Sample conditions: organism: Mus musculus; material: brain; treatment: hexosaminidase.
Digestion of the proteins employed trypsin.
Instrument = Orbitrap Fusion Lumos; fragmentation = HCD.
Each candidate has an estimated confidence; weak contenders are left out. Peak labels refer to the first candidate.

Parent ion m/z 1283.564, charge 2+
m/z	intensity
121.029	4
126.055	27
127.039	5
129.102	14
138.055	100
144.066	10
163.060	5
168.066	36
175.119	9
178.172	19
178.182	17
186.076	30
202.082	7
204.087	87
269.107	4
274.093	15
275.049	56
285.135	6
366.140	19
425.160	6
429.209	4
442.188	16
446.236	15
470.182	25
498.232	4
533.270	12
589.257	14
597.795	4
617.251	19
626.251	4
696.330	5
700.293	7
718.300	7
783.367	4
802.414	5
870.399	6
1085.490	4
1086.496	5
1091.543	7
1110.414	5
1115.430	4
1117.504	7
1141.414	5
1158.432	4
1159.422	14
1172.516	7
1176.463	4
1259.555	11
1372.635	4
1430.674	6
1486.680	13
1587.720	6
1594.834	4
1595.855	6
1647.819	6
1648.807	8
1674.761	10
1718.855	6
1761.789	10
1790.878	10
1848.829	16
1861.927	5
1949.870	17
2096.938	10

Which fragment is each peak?
y1 +R at 175.119 | y4 +PSS at 446.236 | y5 +S at 533.270 | y6 +Y at 696.330 | y7 +S at 783.367 | y8 +S at 870.399 | y10 +SQ at 1085.490 | y11 +S at 1172.516 | y12 +S at 1259.555 | y13 +L at 1372.635 | y15 +GG at 1486.680 | y16 +T at 1587.720 | y17 +S at 1674.761 | y18 +S at 1761.789 | y19 +S at 1848.829 | y20 +T at 1949.870 | y21 +F at 2096.938 | y22²⁺ +H at 1117.504 | b2 +SN at 202.082 | b4 +MH at 470.182 | b5 +F at 617.251 | b6 +T at 718.300 | y4-NH3 at 429.209 | b6-H2O at 700.293 | a4 at 442.188 | a5 at 589.257 | y10+i at 1086.496

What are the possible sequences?
SNMHFTSSSTGGLSSSQSSYSPSSR 0.99

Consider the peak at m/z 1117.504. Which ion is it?
Identity of m/z 1117.504: y22²⁺ - the last 22 residues (HFTSSSTGGLSSSQSSYSPSSR), charge 2+.

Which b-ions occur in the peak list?
b2, b4, b5 and b6.

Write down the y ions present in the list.
y1, y4, y5, y6, y7, y8, y10, y11, y12, y13, y15, y16, y17, y18, y19, y20, y21 and y22.

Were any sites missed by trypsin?
Zero.